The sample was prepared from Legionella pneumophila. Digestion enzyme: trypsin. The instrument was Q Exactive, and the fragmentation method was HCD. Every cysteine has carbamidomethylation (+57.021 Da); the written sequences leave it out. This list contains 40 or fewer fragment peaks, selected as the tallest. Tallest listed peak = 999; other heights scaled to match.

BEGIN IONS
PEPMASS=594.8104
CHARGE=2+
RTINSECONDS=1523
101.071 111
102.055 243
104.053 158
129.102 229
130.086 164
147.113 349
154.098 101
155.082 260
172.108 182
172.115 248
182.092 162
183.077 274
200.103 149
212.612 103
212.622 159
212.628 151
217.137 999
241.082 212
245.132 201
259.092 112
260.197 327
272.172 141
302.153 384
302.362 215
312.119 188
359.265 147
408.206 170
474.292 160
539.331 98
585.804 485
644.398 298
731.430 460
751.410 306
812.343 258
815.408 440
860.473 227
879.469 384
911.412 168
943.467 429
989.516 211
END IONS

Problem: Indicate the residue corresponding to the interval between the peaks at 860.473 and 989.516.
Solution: Subtraction gives 129.043, which matches the residue mass of glutamate (E) (129.043).

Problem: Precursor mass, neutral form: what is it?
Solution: Neutral mass = 2 × (m/z − 1.00728) = 1187.606 Da.

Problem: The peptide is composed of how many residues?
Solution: Number of residues: 11.

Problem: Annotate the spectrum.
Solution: {"precursor-18^2": 585.80, "y_7": 731.43, "y_1": 147.11, "y_2": 260.20, "y_6": 644.40, "b_2-17": 183.08, "b_8-18": 812.34, "imm. E": 102.06, "y_1-18": 129.10, "y_8": 860.47, "int. EE-18": 241.08, "y_9": 989.52, "b_3-17": 312.12, "a_2": 172.11, "b_9-18": 911.41, "y_1-17": 130.09, "b_2-18": 182.09, "y_4": 474.29, "b_2": 200.10, "y_3": 359.27, "int. EE": 259.09, "a_1": 101.07}

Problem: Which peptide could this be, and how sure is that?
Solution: QAEESGLDVLK
P(correct): 0.99

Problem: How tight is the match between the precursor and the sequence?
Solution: The mass error is +2.4 ppm, as the calculated m/z is 594.8090.

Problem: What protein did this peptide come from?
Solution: Acyl-CoA desaturase (JBJ86_08145, A0AAN5T0T0), residues 369 to 379; it is shared, with other genes numbering 4.

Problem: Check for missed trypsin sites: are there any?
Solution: Zero missed sites.

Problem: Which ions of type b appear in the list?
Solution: b2.